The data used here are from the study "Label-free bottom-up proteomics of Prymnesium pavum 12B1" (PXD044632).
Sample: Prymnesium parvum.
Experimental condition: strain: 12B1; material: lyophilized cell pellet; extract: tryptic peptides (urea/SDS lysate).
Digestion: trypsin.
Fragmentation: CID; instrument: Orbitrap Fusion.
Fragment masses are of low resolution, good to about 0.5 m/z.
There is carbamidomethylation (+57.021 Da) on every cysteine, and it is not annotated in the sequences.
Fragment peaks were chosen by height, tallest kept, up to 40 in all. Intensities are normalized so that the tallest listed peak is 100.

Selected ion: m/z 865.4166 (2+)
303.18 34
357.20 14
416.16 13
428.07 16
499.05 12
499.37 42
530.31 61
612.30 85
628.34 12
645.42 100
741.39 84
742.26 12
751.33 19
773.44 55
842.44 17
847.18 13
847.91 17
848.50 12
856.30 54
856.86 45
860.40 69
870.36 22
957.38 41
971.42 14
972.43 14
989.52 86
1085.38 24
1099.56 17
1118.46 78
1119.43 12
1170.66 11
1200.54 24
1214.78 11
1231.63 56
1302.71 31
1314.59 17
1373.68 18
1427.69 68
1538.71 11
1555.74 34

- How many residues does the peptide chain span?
  The peptide has 15 residues.

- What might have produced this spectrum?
  1) DLQAALEESQDNLQR (prob. 99%)

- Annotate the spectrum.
  * 303.18 = y2
* 357.20 = b3
* 416.16 = y3
* 428.07 = b4
* 499.37 = b5
* 530.31 = y4
* 612.30 = b6
* 628.34 = y5-NH3
* 645.42 = y5
* 741.39 = b7
* 742.26 = b7 13C
* 751.33 = y13++
* 773.44 = y6
* 842.44 = y7-H2O or a8
* 856.30 = parent-H2O++
* 860.40 = y7
* 870.36 = b8
* 957.38 = b9
* 971.42 = y8-H2O
* 972.43 = y8-NH3
* 989.52 = y8
* 1085.38 = b10
* 1118.46 = y9
* 1119.43 = y9 13C
* 1200.54 = b11
* 1231.63 = y10
* 1302.71 = y11
* 1314.59 = b12
* 1373.68 = y12
* 1427.69 = b13
* 1538.71 = b14-NH3
* 1555.74 = b14

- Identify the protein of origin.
  peptidylprolyl isomerase (AB1Y20_021047, A0AB34JJ14), residues 84 to 98.